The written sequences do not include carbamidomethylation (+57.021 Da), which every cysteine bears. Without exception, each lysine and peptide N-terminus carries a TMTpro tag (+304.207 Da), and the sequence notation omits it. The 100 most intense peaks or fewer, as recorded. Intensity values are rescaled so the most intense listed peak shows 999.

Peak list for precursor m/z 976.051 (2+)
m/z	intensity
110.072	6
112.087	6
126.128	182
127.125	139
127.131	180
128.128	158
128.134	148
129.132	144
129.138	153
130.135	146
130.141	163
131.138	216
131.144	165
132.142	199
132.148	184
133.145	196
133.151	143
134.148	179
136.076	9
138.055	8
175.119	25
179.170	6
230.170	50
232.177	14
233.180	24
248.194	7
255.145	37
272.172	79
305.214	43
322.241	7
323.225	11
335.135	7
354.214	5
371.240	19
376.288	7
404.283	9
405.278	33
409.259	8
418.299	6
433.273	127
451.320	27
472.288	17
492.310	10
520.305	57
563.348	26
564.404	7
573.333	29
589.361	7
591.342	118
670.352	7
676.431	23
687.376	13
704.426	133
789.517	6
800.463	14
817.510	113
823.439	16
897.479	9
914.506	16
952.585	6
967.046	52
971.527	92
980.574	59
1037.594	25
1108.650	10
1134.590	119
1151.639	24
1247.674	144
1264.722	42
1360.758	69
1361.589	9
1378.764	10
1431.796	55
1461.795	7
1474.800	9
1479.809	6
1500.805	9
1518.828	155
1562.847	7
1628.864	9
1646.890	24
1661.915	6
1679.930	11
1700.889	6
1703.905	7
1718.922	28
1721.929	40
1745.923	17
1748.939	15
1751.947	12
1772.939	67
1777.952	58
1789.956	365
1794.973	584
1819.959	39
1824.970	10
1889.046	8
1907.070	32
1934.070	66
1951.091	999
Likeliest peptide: QSAILYGNLNTTVPR
Confidence: 0.99
Modifications: only the fixed ones | Chemical formula: C80[13C]7H144N22[15N]2O26 | Organism: Python bivittatus | Residues whose order the peaks leave open: none
Assignments: 112.087 is immonium R-NH3, 126.128 is reporter ion, 127.125 is reporter ion, 127.131 is reporter ion, 128.128 is reporter ion, 128.134 is reporter ion, 129.132 is reporter ion, 129.138 is reporter ion, 130.135 is reporter ion, 130.141 is reporter ion, 131.138 is reporter ion, 131.144 is reporter ion, 132.142 is reporter ion, 132.148 is reporter ion, 133.145 is reporter ion, 133.151 is reporter ion, 134.148 is reporter ion, 136.076 is immonium Y, 175.119 is y(1), 255.145 is y(2)-NH3, 272.172 is y(2), 305.214 is whole tag, 335.135 is internal-YGN, 354.214 is y(3)-NH3, 371.240 is y(3), 405.278 is a(1), 433.273 is b(1), 472.288 is y(4), 492.310 is a(2), 520.305 is b(2), 563.348 is a(3), 573.333 is y(5), 591.342 is b(3), 670.352 is y(6)-NH3, 676.431 is a(4), 687.376 is y(6), 704.426 is b(4), 789.517 is a(5), 800.463 is y(7), 817.510 is b(5), 897.479 is y(8)-NH3, 914.506 is y(8), 952.585 is a(6), 967.046 is precursor-H2O^2+, 971.527 is y(9), 980.574 is b(6), 1037.594 is b(7), 1134.590 is y(10), 1151.639 is b(8), 1247.674 is y(11), 1264.722 is b(9), 1360.758 is y(12), 1378.764 is b(10), 1431.796 is y(13), 1461.795 is b(11)-H2O, 1479.809 is b(11), 1500.805 is y(14)-H2O, 1518.828 is y(14), 1562.847 is b(12)-H2O, 1661.915 is b(13)-H2O, 1679.930 is b(13), 1951.091 is precursor

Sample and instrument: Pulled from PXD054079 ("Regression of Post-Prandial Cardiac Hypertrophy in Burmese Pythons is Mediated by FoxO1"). Biological source: Python bivittatus. Conditions of this sample: material: heart ventricle tissue; mixed: pooled feeding timepoints (TMT multiplex). The proteins underwent trypsin digestion. The experiment used Q Exactive HF-X as its mass spectrometer. Charge deconvolution was applied to those fragments whose charge was readable.